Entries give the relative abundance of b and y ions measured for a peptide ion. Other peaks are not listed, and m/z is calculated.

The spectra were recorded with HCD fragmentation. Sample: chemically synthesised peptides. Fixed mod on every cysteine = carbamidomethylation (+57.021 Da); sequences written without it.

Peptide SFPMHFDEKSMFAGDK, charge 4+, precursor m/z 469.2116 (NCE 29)
<peaks>
147.113 0.36 = y1
235.108 0.52 = b2
262.140 0.15 = y2
269.137 0.03 = y5++
319.161 0.39 = y3
338.164 0.03 = y9+++
390.198 0.51 = y4
442.221 0.14 = y8++
471.215 0.24 = y12+++
506.742 0.30 = y9++
514.895 0.06 = y13+++
537.267 0.67 = y5
547.246 0.74 = y14+++
564.255 0.12 = y10++
596.269 0.02 = y15+++
637.790 0.33 = y11++
668.307 0.40 = y6
706.319 0.96 = y12++
747.328 0.04 = b6
755.339 1.00 = y7
771.839 0.33 = y13++
883.434 0.11 = y8
1012.477 0.06 = y9
1127.504 0.12 = y10
1274.572 0.12 = y11
</peaks>

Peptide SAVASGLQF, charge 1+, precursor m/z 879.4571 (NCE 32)
<peaks>
159.076 0.19 = b2
166.086 0.04 = y1
258.145 1.00 = b3
294.145 0.54 = y2
329.182 0.56 = b4
407.229 0.04 = y3
416.214 0.20 = b5
473.235 0.38 = b6
551.282 0.05 = y5
586.320 0.26 = b7
622.320 0.07 = y6
714.378 0.05 = b8
</peaks>

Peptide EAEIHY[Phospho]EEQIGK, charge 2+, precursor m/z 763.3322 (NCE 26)
<peaks>
147.113 0.26 = y1
201.087 0.10 = b2
204.134 1.00 = y2
317.218 0.46 = y3
330.130 0.42 = b3
443.214 0.03 = b4
445.277 0.16 = y4
542.229 0.77 = y8++
580.273 0.25 = b5
598.771 0.81 = y9++
605.227 0.15 = b9++
663.292 0.40 = y10++
698.811 0.25 = y11++
703.362 0.18 = y6
823.302 0.11 = b6
946.392 0.58 = y7
952.345 0.12 = b7
1081.387 0.18 = b8
1083.451 0.76 = y8
1196.535 0.12 = y9
1209.446 0.43 = b9
1322.530 0.42 = b10
1379.552 0.15 = b11
</peaks>

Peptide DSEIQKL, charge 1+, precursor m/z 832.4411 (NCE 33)
<peaks>
203.066 0.13 = b2
260.197 0.41 = y2
332.109 1.00 = b3
388.255 0.19 = y3
445.193 0.37 = b4
501.340 0.09 = y4
573.251 0.06 = b5
630.382 0.02 = y5
701.346 0.02 = b6
717.414 0.05 = y6
</peaks>

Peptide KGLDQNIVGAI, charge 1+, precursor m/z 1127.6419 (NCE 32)
<peaks>
186.124 0.01 = b2
299.208 0.12 = b3
359.229 0.03 = y4
414.235 0.41 = b4
542.293 0.25 = b5
656.336 0.47 = b6
714.414 0.04 = y7
769.420 1.00 = b7
868.489 0.86 = b8
925.510 0.16 = b9
996.547 0.31 = b10
</peaks>

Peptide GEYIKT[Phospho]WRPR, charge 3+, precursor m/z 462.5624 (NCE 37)
<peaks>
175.119 0.49 = y1
187.071 0.77 = b2
272.172 0.63 = y2
307.680 1.00 = y4++
350.135 0.22 = b3
428.273 0.09 = y3
614.352 0.70 = y4
</peaks>

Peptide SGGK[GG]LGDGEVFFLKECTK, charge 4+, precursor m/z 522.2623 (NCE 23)
<peaks>
145.061 0.24 = b2
147.113 0.07 = y1
202.082 0.06 = b3
222.614 0.08 = b4++
279.156 0.20 = b5++
307.666 0.10 = b6++
333.168 0.03 = y5++
365.180 0.21 = b7++
389.710 0.04 = y6++
391.211 0.06 = y9+++
393.691 0.03 = b8++
444.220 0.26 = b4
453.232 0.10 = y11+++
458.212 0.09 = b9++
463.244 0.10 = y7++
491.575 0.10 = y12+++
510.582 0.04 = y13+++
536.778 0.44 = y8++
548.276 0.08 = y14+++
557.304 0.26 = b5
586.313 0.82 = y9++
614.326 0.13 = b6
628.989 0.28 = y15+++
647.996 0.63 = y16+++
650.834 0.21 = y10++
665.329 0.23 = y5
667.003 0.45 = y17+++
679.345 1.00 = y11++
729.353 0.08 = b7
736.858 0.61 = y12++
765.369 1.00 = y13++
778.413 0.05 = y6
786.374 0.06 = b8
821.911 0.20 = y14++
915.417 0.06 = b9
</peaks>

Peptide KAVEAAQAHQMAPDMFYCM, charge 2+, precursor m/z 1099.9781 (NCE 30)
<peaks>
200.139 0.06 = b2
299.208 0.09 = b3
310.089 1.00 = y2
428.250 0.09 = b4
473.152 0.34 = y3
499.287 0.13 = b5
517.773 0.09 = b10++
570.325 0.09 = b6
583.293 0.10 = b11++
618.811 0.39 = b12++
620.221 0.08 = y4
698.383 0.16 = b7
724.851 0.54 = b14++
751.261 0.06 = y5
769.420 0.23 = b8
790.371 0.49 = b15++
863.906 0.74 = b16++
906.479 0.28 = b9
945.437 0.37 = b17++
963.341 0.50 = y7
1025.453 0.20 = b18++
1034.538 0.20 = b10
1165.578 0.33 = b11
1236.615 0.94 = b12
1448.695 0.06 = b14
</peaks>